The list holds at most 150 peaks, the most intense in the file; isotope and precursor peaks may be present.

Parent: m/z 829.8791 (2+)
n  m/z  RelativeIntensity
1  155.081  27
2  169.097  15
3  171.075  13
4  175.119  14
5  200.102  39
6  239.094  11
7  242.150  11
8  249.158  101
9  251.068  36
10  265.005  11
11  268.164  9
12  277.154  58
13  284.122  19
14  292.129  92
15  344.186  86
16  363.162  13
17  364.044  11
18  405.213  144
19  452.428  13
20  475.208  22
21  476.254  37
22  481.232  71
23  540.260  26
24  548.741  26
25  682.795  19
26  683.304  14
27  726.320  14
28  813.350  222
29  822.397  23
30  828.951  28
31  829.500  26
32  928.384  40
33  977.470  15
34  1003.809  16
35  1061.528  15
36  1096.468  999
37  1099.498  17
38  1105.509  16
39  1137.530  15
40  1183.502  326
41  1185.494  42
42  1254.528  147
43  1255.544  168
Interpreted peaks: 175.119 y1, 540.260 y4, 726.320 y6, 813.350 y7, 928.384 y8, 1096.468 y10, 548.741 y10++, 1183.502 y11, 1254.528 y12, 277.154 b2, 405.213 b3, 476.254 b4, 682.795 y13-H2O++, 249.158 a2, 169.097 internal PA, 200.102 internal QA, 284.122 internal PAD, 292.129 internal YQ
Possible peptides:
#1 LYQASPADSGEYVCR: 0.99
Modifications: none; Calculated mass: 1657.7406 Da; Error: +1.8 ppm; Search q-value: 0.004; Species: Homo sapiens; Precursor neutral mass: 1657.744 Da; Order not fixed by the main ion series: L1-Y2, P6-A7, G10-E11, Y12-C14

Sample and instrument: Source organism: Homo sapiens. Recorded for this sample: material: kidney glomeruli (laser-microdissected, FFPE biopsy); clinical group: membranous nephropathy. The digest was prepared with trypsin. MS used: Q Exactive.